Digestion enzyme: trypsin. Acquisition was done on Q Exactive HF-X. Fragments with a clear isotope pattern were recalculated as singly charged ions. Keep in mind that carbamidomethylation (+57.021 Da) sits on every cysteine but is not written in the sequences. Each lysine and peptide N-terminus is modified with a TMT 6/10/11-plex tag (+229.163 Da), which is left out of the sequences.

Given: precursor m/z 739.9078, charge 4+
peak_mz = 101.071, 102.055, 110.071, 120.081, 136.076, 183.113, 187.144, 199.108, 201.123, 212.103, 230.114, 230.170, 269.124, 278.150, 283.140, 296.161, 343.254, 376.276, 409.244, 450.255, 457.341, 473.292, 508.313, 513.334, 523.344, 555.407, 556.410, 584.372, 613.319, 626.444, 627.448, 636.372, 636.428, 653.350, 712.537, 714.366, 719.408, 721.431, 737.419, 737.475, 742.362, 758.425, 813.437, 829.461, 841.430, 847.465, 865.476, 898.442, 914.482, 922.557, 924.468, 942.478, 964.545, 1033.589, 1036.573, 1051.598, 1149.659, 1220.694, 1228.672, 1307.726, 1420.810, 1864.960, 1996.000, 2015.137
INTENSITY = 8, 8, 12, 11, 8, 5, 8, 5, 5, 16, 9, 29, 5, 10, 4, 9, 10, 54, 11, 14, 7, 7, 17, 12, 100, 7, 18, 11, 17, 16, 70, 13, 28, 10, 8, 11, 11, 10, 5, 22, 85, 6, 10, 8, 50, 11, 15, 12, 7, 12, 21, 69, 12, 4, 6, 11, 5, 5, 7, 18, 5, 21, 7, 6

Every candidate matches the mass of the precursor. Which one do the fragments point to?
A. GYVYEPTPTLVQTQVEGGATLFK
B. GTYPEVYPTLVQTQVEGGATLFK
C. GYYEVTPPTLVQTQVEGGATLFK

C, i.e. GYYEVTPPTLVQTQVEGGATLFK.

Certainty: 99%
Fragment assignments: y1 = 376.276 | y2 = 523.344 | y3 = 636.428 | y4 = 737.475 | y7 = 922.557 | y8 = 1051.598 | y17 = 2015.137 | b2 = 450.255 | b3 = 613.319 | b4 = 742.362 | b5 = 841.430 | b6 = 942.478 | y8-18 = 1033.589 | b6-18 = 924.468 | a4 = 714.366 | a5 = 813.437 | a6 = 914.482 | int VT-18 = 183.113 | int TP = 199.108 | int VT = 201.123 | int QT-18 = 212.103 | int QT = 230.114 | int TPP-18 = 278.150 | int TPP = 296.161 | int PPTL = 409.244 | int PPTLV = 508.313 | int PPTLVQ = 636.372 | Q immonium = 101.071 | E immonium = 102.055 | F immonium = 120.081 | Y immonium = 136.076 | intact tag = 230.170